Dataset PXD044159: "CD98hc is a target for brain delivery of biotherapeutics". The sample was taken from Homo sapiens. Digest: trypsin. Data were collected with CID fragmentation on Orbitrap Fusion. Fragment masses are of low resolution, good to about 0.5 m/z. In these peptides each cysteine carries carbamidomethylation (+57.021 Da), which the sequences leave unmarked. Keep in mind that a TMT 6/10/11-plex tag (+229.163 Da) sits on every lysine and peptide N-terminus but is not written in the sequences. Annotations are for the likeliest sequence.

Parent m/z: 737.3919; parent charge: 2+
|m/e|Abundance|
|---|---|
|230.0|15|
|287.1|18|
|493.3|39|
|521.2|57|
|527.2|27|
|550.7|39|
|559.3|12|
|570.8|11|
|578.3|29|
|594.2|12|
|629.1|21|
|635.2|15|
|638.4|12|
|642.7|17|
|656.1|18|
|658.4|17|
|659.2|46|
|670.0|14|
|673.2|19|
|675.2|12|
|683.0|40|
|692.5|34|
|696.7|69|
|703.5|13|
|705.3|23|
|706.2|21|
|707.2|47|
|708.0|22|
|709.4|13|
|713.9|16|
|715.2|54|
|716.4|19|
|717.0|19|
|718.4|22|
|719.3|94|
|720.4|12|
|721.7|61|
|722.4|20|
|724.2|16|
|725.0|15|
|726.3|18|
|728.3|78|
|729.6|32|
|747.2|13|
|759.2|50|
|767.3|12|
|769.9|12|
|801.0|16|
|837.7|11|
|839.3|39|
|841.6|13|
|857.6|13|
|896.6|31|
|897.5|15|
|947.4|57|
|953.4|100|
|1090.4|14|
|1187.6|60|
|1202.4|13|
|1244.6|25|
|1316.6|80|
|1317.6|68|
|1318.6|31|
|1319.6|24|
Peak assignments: 287.1: b1+; 493.3: a3+; 521.2: b3+; 527.2: y5+; 578.3: b4+; 594.2: y12++; 635.2: b5+; 728.3: prec-H2O++; 839.3: y8+; 896.6: y9+; 897.5: y9+ isotope; 947.4: b8+; 953.4: y10+; 1090.4: y11+; 1187.6: y12+; 1202.4: b11+
ID: GPHGGPSQPTGPR (prob. 0.99)
Modifications: only the fixed ones | Theoretical neutral mass: 1472.7687 Da | Error: +0.4 ppm | Explained intensity: 32% | Cleavages seen: 7 of 12 | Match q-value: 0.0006 | Taxon: Homo sapiens | Order taken from the database: P6-Q8, P9-G11, P12-R13